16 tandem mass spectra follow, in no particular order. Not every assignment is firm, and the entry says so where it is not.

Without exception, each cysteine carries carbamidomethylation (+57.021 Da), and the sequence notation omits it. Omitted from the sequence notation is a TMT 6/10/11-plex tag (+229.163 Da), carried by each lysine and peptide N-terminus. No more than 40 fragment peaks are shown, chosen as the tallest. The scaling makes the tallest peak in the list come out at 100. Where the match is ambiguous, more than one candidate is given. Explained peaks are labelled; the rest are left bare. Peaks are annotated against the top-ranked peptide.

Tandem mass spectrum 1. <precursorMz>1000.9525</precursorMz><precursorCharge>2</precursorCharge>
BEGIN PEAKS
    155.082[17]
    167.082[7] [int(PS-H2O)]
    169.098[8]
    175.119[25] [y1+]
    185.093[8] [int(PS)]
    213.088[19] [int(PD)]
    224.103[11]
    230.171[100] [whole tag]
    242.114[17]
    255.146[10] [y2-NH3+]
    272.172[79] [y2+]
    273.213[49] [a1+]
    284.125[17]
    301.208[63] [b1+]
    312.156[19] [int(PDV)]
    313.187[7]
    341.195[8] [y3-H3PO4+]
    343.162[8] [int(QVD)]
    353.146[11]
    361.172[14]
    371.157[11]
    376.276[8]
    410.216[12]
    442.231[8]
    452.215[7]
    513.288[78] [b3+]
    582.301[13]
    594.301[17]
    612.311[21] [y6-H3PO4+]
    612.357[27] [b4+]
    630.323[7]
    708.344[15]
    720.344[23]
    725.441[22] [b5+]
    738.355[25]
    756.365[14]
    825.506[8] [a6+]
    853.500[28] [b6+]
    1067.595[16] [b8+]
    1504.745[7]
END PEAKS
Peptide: APDVLQVDGS[Phospho]PSSS[Phospho]PR [strong, 95%]
Chemical formula: C75[13C]4H132N21[15N]O34P2
Intensity explained: 69%
Precursor neutral mass: 1999.890 Da
Order taken from the database: P2-D3, V7-D8, G9-S14

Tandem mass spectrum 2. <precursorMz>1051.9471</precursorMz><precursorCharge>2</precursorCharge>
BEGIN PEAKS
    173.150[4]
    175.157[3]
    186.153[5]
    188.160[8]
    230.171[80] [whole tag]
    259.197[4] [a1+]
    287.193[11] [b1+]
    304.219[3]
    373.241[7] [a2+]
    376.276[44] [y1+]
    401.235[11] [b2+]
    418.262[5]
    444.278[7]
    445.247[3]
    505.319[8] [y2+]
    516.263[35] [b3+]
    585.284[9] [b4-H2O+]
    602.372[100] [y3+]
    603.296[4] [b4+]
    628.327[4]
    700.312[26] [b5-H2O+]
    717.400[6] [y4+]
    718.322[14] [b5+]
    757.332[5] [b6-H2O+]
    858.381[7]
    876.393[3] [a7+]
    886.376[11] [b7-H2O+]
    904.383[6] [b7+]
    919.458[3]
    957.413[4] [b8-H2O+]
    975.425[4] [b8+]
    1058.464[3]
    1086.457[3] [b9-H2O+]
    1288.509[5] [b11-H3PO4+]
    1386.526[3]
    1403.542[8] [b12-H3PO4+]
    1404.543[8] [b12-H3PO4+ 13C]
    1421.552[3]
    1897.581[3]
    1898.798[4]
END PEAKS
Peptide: GNDSDGEAES[Phospho]DDPEK [strong, 90%]; else GNDS[Phospho]DGEAESDDPEK [very weak, 10%]
Positional isomers that this scan does not fully resolve.
Chemical formula: C75[13C]8H130N19[15N]2O40P
Intensity explained: 86%
Precursor neutral mass: 2101.880 Da
Order taken from the database: G6-E7, E9-D11

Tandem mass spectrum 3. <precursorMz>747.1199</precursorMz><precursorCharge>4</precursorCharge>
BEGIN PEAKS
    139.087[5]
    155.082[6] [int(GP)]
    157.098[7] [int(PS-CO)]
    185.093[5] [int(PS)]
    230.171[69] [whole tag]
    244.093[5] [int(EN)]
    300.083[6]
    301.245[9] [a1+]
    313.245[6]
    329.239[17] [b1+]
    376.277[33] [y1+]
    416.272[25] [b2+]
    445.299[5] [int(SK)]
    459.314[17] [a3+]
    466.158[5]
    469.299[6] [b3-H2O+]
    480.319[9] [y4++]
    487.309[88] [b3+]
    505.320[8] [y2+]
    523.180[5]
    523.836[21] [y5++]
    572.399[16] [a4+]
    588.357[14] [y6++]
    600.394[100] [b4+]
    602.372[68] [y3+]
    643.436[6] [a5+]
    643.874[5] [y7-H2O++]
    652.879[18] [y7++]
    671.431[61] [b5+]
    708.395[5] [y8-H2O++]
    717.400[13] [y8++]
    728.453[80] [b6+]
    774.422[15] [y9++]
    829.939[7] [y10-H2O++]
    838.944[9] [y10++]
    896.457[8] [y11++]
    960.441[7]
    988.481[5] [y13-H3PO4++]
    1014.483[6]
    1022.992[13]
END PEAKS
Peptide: VSALAGPSS[Phospho]DDENEEESKPEK [moderate, 65%]; else VSALAGPS[Phospho]SDDENEEESKPEK [very weak, 35%]
Positional isomers that this scan does not fully resolve.
Precursor neutral mass: 2984.450 Da

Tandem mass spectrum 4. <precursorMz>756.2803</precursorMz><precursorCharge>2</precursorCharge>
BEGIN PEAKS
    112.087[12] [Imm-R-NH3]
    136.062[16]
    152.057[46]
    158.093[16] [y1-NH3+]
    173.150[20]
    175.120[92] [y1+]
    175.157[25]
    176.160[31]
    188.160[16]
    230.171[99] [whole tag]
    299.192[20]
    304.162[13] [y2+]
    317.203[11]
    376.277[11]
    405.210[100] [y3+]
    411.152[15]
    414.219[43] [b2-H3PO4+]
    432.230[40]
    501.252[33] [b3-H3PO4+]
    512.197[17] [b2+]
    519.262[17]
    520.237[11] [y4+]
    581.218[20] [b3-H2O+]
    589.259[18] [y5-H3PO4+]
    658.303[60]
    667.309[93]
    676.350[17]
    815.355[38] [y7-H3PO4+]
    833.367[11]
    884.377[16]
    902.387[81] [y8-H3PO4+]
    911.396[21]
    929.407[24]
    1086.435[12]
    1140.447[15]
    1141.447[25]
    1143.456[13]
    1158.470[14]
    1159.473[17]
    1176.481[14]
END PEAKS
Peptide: S[Phospho]DSPES[Phospho]DTER [weak, 60%]; else SDS[Phospho]PES[Phospho]DTER [very weak, 30%]
Positional isomers that this scan does not fully resolve.
Precursor neutral mass: 1510.546 Da

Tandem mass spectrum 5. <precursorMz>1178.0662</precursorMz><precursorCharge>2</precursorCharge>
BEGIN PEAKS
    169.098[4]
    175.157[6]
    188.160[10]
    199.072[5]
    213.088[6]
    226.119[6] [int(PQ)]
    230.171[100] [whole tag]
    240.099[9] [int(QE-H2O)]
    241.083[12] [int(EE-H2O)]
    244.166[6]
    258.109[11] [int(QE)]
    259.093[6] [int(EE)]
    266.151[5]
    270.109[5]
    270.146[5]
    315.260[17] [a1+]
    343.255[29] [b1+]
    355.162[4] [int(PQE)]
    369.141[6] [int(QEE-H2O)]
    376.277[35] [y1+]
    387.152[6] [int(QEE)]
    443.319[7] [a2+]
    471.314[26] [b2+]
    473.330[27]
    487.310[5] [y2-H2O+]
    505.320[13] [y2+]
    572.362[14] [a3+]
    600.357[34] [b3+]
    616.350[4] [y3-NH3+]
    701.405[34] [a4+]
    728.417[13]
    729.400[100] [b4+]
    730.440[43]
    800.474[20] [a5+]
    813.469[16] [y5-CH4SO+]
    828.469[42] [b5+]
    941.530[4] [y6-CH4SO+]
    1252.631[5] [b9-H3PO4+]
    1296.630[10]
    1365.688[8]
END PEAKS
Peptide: LQEEVPS[Phospho]EEQM[Oxidation]PQEK [very strong, 99%]
Chemical formula: C91[13C]8H162N21[15N]2O38PS
Intensity explained: 79%
Precursor neutral mass: 2354.118 Da
Order taken from the database: P6-Q13

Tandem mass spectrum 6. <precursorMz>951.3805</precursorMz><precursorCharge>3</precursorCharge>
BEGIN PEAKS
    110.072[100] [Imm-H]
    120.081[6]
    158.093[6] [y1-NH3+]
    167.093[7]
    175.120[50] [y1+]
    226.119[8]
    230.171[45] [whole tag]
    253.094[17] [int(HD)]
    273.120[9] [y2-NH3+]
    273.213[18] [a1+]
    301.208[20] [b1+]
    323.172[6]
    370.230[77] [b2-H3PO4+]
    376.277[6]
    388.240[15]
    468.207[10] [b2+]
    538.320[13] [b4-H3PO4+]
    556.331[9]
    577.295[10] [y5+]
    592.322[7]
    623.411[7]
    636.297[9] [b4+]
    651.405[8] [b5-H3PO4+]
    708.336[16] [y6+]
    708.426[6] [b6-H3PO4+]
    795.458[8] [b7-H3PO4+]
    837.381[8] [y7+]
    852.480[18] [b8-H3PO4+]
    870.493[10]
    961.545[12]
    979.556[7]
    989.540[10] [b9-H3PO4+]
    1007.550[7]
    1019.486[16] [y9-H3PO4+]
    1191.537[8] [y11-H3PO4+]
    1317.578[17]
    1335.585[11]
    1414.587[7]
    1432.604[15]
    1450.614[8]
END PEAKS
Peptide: AS[Phospho]PALGSGHHDGS[Phospho]GDS[Phospho]LEMSSLDR [strong, 90%]; else AS[Phospho]PALGS[Phospho]GHHDGSGDS[Phospho]LEMSSLDR [very weak, 10%]
Positional isomers that this scan does not fully resolve.
Chemical formula: C103[13C]4H174N32[15N]O50P3S
Intensity explained: 74%
Precursor neutral mass: 2851.120 Da
Order taken from the database: P3-A4, L5-L17, S20-D23

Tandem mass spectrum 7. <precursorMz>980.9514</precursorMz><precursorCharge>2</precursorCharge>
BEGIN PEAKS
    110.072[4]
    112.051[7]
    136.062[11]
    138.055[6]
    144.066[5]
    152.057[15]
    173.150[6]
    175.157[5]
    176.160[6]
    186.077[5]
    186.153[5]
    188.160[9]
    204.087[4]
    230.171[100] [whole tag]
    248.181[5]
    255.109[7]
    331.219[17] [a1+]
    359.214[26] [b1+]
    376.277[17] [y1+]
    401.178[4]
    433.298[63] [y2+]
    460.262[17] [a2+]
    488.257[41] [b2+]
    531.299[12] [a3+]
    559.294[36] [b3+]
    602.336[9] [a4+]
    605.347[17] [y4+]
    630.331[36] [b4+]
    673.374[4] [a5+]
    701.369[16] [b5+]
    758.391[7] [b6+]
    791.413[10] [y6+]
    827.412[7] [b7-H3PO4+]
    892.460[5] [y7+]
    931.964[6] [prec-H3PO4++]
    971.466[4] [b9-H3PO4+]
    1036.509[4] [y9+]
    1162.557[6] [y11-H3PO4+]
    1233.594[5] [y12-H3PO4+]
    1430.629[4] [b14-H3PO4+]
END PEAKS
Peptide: EEAAAGS[Phospho]GSTGEGDGK [strong, 90%]; else EEAAAGSGS[Phospho]TGEGDGK [very weak, 5%]
Positional isomers that this scan does not fully resolve.
Chemical formula: C70[13C]8H128N19[15N]2O35P
Intensity explained: 82%
Precursor neutral mass: 1959.888 Da
Order taken from the database: G8-S9, G11-E12, G13-D14

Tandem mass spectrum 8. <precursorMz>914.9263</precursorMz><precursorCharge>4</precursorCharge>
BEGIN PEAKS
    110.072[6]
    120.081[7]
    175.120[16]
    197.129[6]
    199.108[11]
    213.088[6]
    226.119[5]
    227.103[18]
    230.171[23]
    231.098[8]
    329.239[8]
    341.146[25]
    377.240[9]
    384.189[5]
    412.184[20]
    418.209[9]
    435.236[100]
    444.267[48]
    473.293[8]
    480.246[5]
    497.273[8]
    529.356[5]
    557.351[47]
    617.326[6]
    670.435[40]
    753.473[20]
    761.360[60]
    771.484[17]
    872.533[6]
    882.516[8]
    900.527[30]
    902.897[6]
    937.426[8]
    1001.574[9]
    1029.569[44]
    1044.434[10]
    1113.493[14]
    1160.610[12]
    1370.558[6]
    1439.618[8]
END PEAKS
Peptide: no reliable match
Precursor neutral mass: 3655.676 Da

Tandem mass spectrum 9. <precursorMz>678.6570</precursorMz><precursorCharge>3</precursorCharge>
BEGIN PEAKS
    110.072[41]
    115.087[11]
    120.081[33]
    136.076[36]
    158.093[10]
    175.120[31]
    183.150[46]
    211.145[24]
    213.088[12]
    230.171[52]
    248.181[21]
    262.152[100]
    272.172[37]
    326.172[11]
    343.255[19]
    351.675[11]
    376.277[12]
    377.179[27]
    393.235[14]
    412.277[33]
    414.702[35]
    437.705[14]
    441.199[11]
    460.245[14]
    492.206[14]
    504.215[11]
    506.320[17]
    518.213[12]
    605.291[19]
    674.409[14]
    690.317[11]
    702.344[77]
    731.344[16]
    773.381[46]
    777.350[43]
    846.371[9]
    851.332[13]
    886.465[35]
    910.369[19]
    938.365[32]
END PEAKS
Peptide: unknown
Precursor neutral mass: 2032.949 Da

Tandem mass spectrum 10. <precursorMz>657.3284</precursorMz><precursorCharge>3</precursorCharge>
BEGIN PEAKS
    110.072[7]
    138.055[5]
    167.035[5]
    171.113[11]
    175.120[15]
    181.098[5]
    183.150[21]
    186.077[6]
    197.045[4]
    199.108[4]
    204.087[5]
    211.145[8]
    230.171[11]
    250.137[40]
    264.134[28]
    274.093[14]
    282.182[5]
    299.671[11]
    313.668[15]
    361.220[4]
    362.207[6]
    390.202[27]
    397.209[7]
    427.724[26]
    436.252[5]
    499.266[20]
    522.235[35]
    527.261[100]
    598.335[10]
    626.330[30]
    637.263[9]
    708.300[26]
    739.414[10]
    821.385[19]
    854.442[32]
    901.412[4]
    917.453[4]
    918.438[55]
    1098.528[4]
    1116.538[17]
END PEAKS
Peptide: unknown
Precursor neutral mass: 1968.963 Da

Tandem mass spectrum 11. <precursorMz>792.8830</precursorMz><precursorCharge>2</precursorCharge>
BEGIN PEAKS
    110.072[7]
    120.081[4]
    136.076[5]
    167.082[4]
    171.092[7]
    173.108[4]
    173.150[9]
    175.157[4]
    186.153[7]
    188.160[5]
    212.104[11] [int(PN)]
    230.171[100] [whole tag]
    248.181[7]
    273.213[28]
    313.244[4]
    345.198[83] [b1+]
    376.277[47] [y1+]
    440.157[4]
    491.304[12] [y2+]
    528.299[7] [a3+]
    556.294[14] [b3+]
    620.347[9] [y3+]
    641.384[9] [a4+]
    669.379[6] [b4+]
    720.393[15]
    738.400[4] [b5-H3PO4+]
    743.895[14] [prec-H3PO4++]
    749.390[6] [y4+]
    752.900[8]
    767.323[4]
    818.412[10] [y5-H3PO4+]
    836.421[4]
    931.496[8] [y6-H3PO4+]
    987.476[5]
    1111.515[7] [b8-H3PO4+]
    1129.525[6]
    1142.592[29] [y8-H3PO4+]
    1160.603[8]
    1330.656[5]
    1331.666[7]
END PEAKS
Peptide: DPNLS[Phospho]EEDK [very strong, 99%]
Chemical formula: C58[13C]8H108N13[15N]2O27P
Intensity explained: 70%
Precursor neutral mass: 1583.751 Da
Order taken from the database: P2-N3

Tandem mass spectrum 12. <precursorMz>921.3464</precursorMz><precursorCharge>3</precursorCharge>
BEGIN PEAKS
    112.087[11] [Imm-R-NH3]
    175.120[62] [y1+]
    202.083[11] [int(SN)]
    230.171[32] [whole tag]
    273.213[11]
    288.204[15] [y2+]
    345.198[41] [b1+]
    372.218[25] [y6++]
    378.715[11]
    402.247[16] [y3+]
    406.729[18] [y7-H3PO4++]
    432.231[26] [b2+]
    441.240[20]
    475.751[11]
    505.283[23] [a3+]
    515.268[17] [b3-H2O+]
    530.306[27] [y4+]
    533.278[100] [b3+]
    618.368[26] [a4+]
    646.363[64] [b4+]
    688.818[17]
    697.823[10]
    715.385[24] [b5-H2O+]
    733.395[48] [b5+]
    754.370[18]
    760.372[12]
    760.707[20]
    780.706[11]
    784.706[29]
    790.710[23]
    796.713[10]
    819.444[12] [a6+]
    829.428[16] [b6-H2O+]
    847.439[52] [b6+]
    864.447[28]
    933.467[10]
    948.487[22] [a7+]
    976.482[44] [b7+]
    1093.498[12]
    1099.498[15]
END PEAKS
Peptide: DSTISNESS[Phospho]QS[Phospho]CS[Phospho]S[Phospho]GRQNLR [weak, 40%]; else DSTISNES[Phospho]S[Phospho]QSCS[Phospho]S[Phospho]GRQNLR [very weak, 20%]; else DSTISNES[Phospho]SQS[Phospho]CS[Phospho]S[Phospho]GRQNLR [very weak, 20%]; else DSTISNES[Phospho]S[Phospho]QS[Phospho]CSS[Phospho]GRQNLR [very weak, 15%]
Positional isomers that this scan does not fully resolve.
Precursor neutral mass: 2761.017 Da

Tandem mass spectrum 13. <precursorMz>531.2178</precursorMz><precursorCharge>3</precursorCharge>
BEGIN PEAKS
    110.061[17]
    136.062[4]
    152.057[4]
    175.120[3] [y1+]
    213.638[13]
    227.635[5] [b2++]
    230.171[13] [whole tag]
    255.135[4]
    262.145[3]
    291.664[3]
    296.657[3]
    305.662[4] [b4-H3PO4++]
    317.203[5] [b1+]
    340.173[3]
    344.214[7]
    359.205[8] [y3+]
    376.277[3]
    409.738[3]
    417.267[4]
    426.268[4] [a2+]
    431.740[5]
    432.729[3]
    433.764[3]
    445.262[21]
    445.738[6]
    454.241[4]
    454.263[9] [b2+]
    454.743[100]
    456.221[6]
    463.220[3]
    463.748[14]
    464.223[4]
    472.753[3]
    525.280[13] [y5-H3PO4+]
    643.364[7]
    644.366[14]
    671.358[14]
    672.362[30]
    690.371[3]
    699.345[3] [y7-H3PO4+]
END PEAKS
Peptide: SHSS[Phospho]SSSPS[Phospho]PSR [very weak, 35%]; else SHS[Phospho]SSSSPS[Phospho]PSR [very weak, 35%]; else SHSSS[Phospho]SSPS[Phospho]PSR [very weak, 5%]
Positional isomers that this scan does not fully resolve.
Precursor neutral mass: 1590.632 Da

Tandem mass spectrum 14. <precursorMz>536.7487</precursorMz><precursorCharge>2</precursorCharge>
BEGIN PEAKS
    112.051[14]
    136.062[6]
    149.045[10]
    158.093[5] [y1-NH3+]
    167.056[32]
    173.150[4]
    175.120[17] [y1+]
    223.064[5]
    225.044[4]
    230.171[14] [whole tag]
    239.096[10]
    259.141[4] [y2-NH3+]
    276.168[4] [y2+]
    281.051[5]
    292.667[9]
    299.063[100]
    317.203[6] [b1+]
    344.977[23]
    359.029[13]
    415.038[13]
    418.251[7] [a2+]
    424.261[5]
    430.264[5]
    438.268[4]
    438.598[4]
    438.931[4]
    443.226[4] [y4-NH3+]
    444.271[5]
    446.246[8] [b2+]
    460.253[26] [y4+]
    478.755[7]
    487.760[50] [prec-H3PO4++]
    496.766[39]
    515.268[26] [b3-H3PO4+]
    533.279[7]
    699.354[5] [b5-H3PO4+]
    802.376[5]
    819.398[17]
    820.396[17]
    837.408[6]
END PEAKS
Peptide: SES[Phospho]PSTR [very strong, 98%]
Chemical formula: C37[13C]4H71N11[15N]O19P
Intensity explained: 32%
Precursor neutral mass: 1071.483 Da
Order taken from the database: P4-S5

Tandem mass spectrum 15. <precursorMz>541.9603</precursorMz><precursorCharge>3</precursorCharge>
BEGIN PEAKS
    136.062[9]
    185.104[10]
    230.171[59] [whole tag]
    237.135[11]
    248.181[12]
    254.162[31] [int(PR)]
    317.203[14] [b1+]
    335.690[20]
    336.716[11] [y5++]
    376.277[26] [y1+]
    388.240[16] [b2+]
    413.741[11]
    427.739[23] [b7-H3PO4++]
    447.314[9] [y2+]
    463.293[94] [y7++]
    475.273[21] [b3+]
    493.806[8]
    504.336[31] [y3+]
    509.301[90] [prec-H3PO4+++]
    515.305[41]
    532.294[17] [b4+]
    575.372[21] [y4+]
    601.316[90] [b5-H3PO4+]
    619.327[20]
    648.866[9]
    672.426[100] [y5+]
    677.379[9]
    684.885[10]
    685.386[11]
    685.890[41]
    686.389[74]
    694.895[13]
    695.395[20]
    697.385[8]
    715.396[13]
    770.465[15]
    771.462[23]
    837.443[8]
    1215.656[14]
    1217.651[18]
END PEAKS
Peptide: SASGS[Phospho]PRPAGAK [very strong, 99%]
Chemical formula: C60[13C]8H117N18[15N]2O23P
Intensity explained: 60%
Precursor neutral mass: 1622.859 Da
Order taken from the database: P6-R7

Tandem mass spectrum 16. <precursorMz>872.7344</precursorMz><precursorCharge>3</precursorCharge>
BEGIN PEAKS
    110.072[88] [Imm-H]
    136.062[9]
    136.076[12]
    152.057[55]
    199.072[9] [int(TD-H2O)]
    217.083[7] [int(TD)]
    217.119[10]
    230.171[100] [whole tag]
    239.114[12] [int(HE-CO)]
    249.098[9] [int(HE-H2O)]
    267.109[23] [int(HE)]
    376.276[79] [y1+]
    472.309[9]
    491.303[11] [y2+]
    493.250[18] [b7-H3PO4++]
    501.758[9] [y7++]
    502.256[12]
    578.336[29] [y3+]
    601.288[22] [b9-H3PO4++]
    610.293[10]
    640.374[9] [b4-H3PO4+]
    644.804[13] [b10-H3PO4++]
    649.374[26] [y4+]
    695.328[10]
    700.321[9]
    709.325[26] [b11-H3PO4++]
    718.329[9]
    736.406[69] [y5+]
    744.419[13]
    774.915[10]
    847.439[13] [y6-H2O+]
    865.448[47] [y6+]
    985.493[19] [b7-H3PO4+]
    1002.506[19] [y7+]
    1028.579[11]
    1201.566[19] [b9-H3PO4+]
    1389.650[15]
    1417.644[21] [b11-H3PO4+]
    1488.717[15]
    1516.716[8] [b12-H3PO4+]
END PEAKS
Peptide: QRGS[Phospho]ETDTDSEVHESASDK [moderate, 75%]; else QRGSET[Phospho]DTDSEVHESASDK [very weak, 20%]
Positional isomers that this scan does not fully resolve.
Precursor neutral mass: 2615.181 Da

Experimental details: The sample originates from Mus musculus.